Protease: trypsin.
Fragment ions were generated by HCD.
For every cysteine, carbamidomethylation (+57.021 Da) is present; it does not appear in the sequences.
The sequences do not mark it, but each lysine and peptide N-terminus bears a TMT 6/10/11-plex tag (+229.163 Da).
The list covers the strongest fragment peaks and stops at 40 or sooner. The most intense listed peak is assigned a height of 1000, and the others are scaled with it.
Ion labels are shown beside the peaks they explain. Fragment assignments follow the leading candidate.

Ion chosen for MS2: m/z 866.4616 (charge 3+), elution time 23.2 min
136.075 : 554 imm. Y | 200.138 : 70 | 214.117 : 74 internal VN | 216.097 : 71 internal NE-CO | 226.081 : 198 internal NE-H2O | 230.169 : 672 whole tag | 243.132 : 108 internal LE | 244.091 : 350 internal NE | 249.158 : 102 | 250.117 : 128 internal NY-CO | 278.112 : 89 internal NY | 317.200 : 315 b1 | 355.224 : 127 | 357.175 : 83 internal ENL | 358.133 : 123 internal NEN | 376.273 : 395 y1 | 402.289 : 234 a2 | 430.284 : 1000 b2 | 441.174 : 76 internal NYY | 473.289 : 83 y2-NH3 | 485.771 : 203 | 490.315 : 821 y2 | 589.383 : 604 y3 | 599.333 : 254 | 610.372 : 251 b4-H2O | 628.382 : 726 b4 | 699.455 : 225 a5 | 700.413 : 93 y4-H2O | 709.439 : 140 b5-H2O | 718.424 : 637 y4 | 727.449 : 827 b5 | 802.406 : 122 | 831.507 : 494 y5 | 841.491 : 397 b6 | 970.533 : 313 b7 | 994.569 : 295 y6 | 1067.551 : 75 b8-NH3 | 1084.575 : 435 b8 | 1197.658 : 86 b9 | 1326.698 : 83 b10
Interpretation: SIPTVNENLENYYLEVNK 99%
Elemental formula: C111[13C]8H187N25[15N]2O37
Precursor mass error: -6.2 ppm
Bond coverage: 15 of 17
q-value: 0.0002
Residues whose order the peaks leave open: P3-T4, N11-Y12